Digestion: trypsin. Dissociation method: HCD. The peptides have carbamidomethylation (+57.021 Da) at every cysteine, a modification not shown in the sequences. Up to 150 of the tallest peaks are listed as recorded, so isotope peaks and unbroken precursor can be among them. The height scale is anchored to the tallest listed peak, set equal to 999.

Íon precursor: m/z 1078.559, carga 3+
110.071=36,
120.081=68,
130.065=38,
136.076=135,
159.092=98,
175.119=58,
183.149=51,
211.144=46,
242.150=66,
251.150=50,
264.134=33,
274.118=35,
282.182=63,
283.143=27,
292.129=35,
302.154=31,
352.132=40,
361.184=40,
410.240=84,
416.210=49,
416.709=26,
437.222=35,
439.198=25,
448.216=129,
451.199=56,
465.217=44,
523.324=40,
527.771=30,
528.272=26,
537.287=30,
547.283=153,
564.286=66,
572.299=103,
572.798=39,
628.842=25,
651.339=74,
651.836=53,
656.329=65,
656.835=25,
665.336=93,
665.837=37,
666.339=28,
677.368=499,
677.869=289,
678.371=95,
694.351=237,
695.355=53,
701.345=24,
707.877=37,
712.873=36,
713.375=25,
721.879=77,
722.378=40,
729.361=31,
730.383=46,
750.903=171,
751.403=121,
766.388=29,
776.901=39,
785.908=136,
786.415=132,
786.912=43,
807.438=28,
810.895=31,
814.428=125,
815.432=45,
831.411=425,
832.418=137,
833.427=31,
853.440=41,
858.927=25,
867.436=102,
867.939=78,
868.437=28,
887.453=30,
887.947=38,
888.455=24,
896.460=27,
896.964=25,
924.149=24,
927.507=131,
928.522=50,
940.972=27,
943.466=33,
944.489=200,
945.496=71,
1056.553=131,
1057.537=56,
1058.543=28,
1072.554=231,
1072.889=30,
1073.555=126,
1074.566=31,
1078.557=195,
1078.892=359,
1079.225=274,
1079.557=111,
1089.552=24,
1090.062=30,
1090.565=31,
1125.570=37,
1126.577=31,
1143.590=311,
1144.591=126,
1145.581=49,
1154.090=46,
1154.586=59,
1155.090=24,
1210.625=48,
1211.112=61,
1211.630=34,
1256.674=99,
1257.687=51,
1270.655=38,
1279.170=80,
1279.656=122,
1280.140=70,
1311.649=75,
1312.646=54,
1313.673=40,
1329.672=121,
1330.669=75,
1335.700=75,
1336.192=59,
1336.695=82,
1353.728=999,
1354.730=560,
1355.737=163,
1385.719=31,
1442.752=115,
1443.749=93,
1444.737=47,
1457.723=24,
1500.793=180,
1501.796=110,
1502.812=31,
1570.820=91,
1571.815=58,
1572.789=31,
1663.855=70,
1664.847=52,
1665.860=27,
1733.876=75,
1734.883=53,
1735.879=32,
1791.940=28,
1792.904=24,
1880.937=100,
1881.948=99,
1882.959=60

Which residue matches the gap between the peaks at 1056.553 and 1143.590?
The match is serine (S): gap 87.037, residue mass 87.032.

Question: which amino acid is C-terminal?
Arginine, symbol R.

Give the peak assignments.
y1 175.119
y3 361.184
y4 448.216
y5 547.283
y6 694.351
y7 831.411
y7^2+ 416.210
y8 944.489
y9 1072.554
y11 1256.674
y11^2+ 628.842
y12 1353.728
y13 1500.793
y13^2+ 750.903
y14 1663.855
y15 1791.940
y15^2+ 896.460
y18^2+ 1089.552
y19^2+ 1154.090
y20^2+ 1210.625
y21^2+ 1279.170
y22^2+ 1335.700
b3 302.154
b4 465.217
b5 564.286
b6 677.368
b7 814.428
b8 927.507
b9 1056.553
b10 1143.590
b10^2+ 572.299
b11 1329.672
b11^2+ 665.336
b12 1442.752
b12^2+ 721.879
b13 1570.820
b13^2+ 785.908
b14 1733.876
b14^2+ 867.436
b15 1880.937
b15^2+ 940.972
b21^2+ 1270.655
y9-H2O^2+ 527.771
y15-H2O^2+ 887.453
y15-NH3^2+ 887.947
b10-H2O 1125.570
b11-H2O 1311.649
b11-H2O^2+ 656.329
b12-H2O^2+ 712.873
b13-H2O^2+ 776.901
b14-NH3^2+ 858.927
a4 437.222
parent^3+ 1078.557
internal PL-CO 183.149
internal PL 211.144
internal LQ 242.150
internal LH 251.150
internal QY-CO 264.134
internal SW 274.118
internal PLA 282.182
internal QY 292.129
internal GMY 352.132
internal PLAQ 410.240
internal QYF 439.198
internal GMYV 451.199
internal PLAQI 523.324
Imm-H 110.071
Imm-F 120.081
Imm-Y 136.076
Imm-W 159.092
y7^2+ isotope 416.709
y9-H2O^2+ isotope 528.272
b10^2+ isotope 572.798
b11-H2O^2+ isotope 656.835
b11^2+ isotope 665.837
b11^2+ 2nd isotope 666.339
b6 isotope 678.371
y6 isotope 695.355
b12-H2O^2+ isotope 713.375
b12^2+ isotope 722.378
y13^2+ isotope 751.403
b13^2+ isotope 786.415
b13^2+ 2nd isotope 786.912
b7 isotope 815.432
y7 isotope 832.418
y7 2nd isotope 833.427
b14^2+ isotope 867.939
b14^2+ 2nd isotope 868.437
y15-NH3^2+ isotope 888.455
y15^2+ isotope 896.964
y8 isotope 945.496
y9 isotope 1073.555
y9 2nd isotope 1074.566
parent^3+ isotope 1078.892
parent^3+ 2nd isotope 1079.225
parent^3+ 3rd isotope 1079.557
y18^2+ isotope 1090.062
y18^2+ 2nd isotope 1090.565
b10-H2O isotope 1126.577
b10 isotope 1144.591
y19^2+ isotope 1154.586
y19^2+ 2nd isotope 1155.090
y11 isotope 1257.687
b11-H2O isotope 1312.646
b11 isotope 1330.669
y22^2+ isotope 1336.192
y22^2+ 2nd isotope 1336.695
y12 isotope 1354.730
y12 2nd isotope 1355.737
b12 isotope 1443.749
y13 isotope 1501.796
y13 2nd isotope 1502.812
b13 isotope 1571.815
y14 isotope 1664.847
y14 2nd isotope 1665.860
b14 isotope 1734.883
b14 2nd isotope 1735.879
b15 isotope 1881.948
b15 2nd isotope 1882.959

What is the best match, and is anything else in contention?
- IGMYVLHLESWLQYFPLAQIHFVSGER (very strong, 99%)